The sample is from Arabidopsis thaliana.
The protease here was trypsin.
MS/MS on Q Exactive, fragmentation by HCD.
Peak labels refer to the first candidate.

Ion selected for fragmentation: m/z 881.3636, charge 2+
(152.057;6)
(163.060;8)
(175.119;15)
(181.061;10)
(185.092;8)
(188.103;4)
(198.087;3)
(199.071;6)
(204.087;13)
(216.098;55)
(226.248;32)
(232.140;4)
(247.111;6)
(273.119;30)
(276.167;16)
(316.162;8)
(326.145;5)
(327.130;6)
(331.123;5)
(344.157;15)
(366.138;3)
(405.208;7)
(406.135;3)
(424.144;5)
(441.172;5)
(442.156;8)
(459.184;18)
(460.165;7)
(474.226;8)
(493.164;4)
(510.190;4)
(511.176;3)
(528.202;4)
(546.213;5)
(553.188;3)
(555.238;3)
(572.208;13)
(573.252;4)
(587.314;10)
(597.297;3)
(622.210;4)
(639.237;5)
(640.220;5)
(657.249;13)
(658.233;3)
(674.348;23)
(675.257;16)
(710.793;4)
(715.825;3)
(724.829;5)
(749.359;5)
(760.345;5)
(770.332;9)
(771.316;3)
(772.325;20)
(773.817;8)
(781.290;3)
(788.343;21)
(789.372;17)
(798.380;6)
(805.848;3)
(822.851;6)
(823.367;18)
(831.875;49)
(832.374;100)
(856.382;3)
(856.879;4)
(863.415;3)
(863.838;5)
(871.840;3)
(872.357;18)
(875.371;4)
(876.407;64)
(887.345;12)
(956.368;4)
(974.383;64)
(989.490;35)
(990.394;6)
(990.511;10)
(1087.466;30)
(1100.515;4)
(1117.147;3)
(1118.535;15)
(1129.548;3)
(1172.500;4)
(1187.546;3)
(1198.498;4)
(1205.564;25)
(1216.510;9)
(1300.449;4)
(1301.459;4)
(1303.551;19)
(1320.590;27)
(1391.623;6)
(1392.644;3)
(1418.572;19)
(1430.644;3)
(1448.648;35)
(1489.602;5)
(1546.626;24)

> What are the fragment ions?
y1 at 175.12; a2 at 188.10; b2-H2O at 198.09; b2-NH3 at 199.07; b2 at 216.10; b3 at 273.12; y2 at 276.17; a4 at 316.16; b4-H2O at 326.15; b4-NH3 at 327.13; internal GADS at 331.12; b4 at 344.16; y3 at 405.21; b5-H2O at 441.17; b5-NH3 at 442.16; b5 at 459.18; y4-H3PO4 at 474.23; internal IS(+79.97)ET at 511.18; b6-H2O at 528.20; b6 at 546.21; y4 at 572.21; y5-H3PO4 at 587.31; b7-H2O at 657.25; b7-NH3 at 658.23; y6-H3PO4 at 674.35; b7 at 675.26; y14-H3PO4++ at 724.83; a8 at 760.35; b8-H2O at 770.33; b8-NH3 at 771.32; y6 at 772.33; y14++ at 773.82; b8 at 788.34; y7-H3PO4 at 789.37; p-H3PO4++ at 832.37; p-H2O++ at 872.36; b9 at 875.37; y8-H3PO4 at 876.41; y7 at 887.35; y8-H2O at 956.37; y8 at 974.38; y9-H3PO4 at 989.49; b10 at 990.39; y9 at 1087.47; y10-H3PO4 at 1118.54; b12-H2O at 1172.50; y10-H2O at 1198.50; y11-H3PO4 at 1205.56; y10 at 1216.51; y11 at 1303.55; y12-H3PO4 at 1320.59; y13-H3PO4 at 1391.62; y12 at 1418.57; y14-H3PO4 at 1448.65; y13 at 1489.60; y14 at 1546.63

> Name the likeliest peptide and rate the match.
SQGADSEISDSIS(+79.97)ETR
Certainty: firm
Other possibilities: none found

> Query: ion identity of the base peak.
The peak at m/z 832.374 is p-H3PO4++: the whole peptide after loss of phosphoric acid.

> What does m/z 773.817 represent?
The signal at m/z 773.817 corresponds to y14++, namely the last 14 residues (GADSEISDSISETR), charge 2+.

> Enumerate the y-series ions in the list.
y1, y2, y3, y4, y6, y7, y8, y9, y10, y11, y12, y13 and y14.

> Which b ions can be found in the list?
b2, b3, b4, b5, b6, b7, b8, b9 and b10.